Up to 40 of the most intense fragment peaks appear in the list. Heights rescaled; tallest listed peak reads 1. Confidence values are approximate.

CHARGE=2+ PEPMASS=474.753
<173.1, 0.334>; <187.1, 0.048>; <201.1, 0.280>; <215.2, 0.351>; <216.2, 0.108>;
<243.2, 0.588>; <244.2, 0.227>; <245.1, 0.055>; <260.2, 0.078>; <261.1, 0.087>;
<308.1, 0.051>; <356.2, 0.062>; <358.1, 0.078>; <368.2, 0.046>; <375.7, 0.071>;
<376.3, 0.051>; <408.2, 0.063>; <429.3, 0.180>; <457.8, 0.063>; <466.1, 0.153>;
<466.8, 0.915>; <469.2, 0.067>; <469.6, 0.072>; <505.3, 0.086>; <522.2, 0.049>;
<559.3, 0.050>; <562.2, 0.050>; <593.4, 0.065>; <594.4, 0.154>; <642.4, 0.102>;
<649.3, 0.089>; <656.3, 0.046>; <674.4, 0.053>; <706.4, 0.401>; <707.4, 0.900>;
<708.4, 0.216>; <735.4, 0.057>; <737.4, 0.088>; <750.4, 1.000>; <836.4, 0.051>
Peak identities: {"y4": 522.2, "y5": 593.4, "y6": 706.4, "b2": 243.2, "b3": 356.2, "y4-17": 505.3, "a2": 215.2, "prec-18^2": 466.1}
Proposed peptide: LELADYPK - probable, 95%
Modified residues: none
Calculated mass: 947.4964 Da
Backbone bonds with an ion: 3 of 7
Organism: Prymnesium parvum
Observed mass: 947.491 Da
Stretches of unproven order: L1-E2, D5-K8

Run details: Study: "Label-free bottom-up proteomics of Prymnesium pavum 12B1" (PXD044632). The sample originates from Prymnesium parvum. Experimental condition: strain: 12B1; material: lyophilized cell pellet; extract: tryptic peptides (urea/SDS lysate). Enzyme: trypsin. The peptide ions were fragmented by CID; the mass spectrometer was Orbitrap Fusion. Fragment tolerance: 0.5 m/z.